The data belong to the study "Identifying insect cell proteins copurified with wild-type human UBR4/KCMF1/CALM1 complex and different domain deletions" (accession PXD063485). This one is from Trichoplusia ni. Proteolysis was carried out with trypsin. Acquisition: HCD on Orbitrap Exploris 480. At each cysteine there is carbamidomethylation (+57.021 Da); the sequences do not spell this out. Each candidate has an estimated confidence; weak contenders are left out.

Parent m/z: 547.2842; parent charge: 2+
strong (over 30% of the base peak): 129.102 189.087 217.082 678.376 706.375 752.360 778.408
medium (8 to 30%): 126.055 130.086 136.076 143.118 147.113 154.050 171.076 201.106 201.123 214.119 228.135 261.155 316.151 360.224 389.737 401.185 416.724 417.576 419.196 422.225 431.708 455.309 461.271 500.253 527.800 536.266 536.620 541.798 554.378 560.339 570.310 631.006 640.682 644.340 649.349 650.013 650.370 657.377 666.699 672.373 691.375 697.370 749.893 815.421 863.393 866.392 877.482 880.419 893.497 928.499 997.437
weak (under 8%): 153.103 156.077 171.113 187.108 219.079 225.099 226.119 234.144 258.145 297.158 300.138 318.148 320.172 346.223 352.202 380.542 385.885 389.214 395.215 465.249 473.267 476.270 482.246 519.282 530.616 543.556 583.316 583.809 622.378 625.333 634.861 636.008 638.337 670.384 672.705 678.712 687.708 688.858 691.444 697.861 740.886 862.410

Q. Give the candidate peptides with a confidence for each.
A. SEVSMVTVNK
Match probability: 0.99

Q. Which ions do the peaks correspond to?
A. 217.082 = b2; 129.102 = y1-H2O; 189.087 = a2; 778.408 = y7; 261.155 = y2; 877.482 = y8; 461.271 = y4; 147.113 = y1; 560.339 = y5; 691.375 = y6; 316.151 = b3; 360.224 = y3; 130.086 = y1-NH3; 419.196 = int. SMVT; 300.138 = int. VSM-H2O; 318.148 = int. VSM

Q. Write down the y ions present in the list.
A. y1, y2, y3, y4, y5, y6, y7 and y8.